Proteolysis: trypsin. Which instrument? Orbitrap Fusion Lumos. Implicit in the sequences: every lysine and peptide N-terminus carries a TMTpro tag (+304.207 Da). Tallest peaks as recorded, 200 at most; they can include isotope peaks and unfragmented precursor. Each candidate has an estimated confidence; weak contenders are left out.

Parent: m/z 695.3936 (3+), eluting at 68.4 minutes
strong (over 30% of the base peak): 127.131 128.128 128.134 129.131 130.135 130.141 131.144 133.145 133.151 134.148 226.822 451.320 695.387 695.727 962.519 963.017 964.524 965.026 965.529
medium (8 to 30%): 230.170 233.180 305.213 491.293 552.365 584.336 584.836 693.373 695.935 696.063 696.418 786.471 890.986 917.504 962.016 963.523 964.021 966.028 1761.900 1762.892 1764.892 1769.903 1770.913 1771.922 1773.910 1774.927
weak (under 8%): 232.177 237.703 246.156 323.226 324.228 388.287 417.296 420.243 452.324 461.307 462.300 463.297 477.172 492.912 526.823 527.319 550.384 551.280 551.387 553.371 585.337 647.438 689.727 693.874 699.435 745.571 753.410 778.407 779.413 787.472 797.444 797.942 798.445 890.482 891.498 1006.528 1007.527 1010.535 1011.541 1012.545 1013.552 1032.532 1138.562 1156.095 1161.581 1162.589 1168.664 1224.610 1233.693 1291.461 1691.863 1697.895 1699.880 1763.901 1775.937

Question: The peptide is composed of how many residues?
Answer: Length: 9 residues.

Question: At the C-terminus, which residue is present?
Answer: Lysine, i.e. K.

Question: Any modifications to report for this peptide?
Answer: None to report.

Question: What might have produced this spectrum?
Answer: WKEDMSFTK, probability 99%

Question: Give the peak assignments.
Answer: 127.131 reporter ion, 128.128 reporter ion, 128.134 reporter ion, 129.131 reporter ion, 130.135 reporter ion, 130.141 reporter ion, 131.144 reporter ion, 133.145 reporter ion, 133.151 reporter ion, 134.148 reporter ion, 305.213 tag ion, 451.320 y(1), 452.324 y(1) iso1, 462.300 b(2)^2, 463.297 a(1), 491.293 b(1), 526.823 b(3)^2, 527.319 b(3)^2 iso1, 552.365 y(2), 553.371 y(2) iso1, 584.336 b(4)^2, 584.836 b(4)^2 iso1, 585.337 b(4)^2 iso2, 693.373 b(6)^2, 693.874 b(6)^2 iso1, 699.435 y(3), 786.471 y(4), 787.472 y(4) iso1, 797.444 y(8)^2, 797.942 y(8)^2 iso1, 798.445 y(8)^2 iso2, 917.504 y(5), 1032.532 y(6), 1161.581 y(7), 1162.589 y(7) iso1

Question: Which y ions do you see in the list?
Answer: y1, y2, y3, y4, y5, y6, y7 and y8.

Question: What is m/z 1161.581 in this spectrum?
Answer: The peak at m/z 1161.581 is the ion y(7), which here means the last 7 residues (EDMSFTK), charge 1+.

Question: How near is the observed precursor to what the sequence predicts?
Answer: Expected m/z 695.3937; deviation -0.2 ppm.

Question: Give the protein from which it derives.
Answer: Phosphoglycerol transferase (Bd1670, Q6MMG1), residues 573 to 581.